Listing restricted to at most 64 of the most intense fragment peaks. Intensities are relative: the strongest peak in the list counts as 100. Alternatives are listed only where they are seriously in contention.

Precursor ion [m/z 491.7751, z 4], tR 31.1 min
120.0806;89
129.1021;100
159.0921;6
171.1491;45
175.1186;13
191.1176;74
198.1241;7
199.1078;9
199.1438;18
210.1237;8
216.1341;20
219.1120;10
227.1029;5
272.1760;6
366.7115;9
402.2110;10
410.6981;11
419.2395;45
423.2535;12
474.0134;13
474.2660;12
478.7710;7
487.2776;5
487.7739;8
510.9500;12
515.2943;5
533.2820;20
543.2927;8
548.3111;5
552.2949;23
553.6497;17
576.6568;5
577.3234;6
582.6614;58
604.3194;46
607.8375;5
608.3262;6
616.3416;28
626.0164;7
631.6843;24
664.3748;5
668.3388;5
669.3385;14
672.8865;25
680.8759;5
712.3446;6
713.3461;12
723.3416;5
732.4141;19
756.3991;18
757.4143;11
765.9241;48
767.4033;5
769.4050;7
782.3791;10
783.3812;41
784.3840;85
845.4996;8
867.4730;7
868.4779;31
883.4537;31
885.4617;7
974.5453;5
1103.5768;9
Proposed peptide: AFSKWLKEELKANPFR
Probability correct: 0.99
Chemical formula: C93H142N24O23
Matched intensity: 59%
Backbone bonds with an ion: 14 of 15
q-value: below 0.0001
From protein: Phosphate acyltransferase (plsX, B2UMF9)
Position in protein: 249-264
Measured neutral mass: 1963.071 Da
Residues the ladder does not order: P14-F15
Fragment annotation: y1 (175.1186); y3 (419.2395); y3++ (210.1237); y4 (533.2820); y5 (604.3194); y6 (732.4141); y6++ (366.7115); y7 (845.4996); y7++ (423.2535); y8 (974.5453); y8++ (487.7739); y9 (1103.5768); y9++ (552.2949); y10++ (616.3416); y11++ (672.8865); y12++ (765.9241); y12+++ (510.9500); y13+++ (553.6497); y14+++ (582.6614); y15+++ (631.6843); y15++++ (474.0134); b2 (219.1120); y3-NH3 (402.2110); y8-H2O++ (478.7710); y9-H2O++ (543.2927); y11-NH3++ (664.3748); y12-NH3++ (757.4143); b10-H2O++ (607.8375); b10-NH3++ (608.3262); a2 (191.1176); int(SK-H2O) (198.1241); int(SK) (216.1341); int(SKWL) (515.2943); imm. F (120.0806); imm. W (159.0921); y15++++ 13C (474.2660)

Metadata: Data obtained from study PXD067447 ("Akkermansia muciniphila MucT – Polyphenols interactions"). The sample derives from Akkermansia muciniphila ATCC BAA-835. Sample conditions: strain: MucT (ATCC BAA-835); material: cells; medium: basal medium; treatment: vehicle control; time: 12 h. Digested with trypsin. Mass spectrometer: Orbitrap Exploris 480. Fragmentation method: HCD.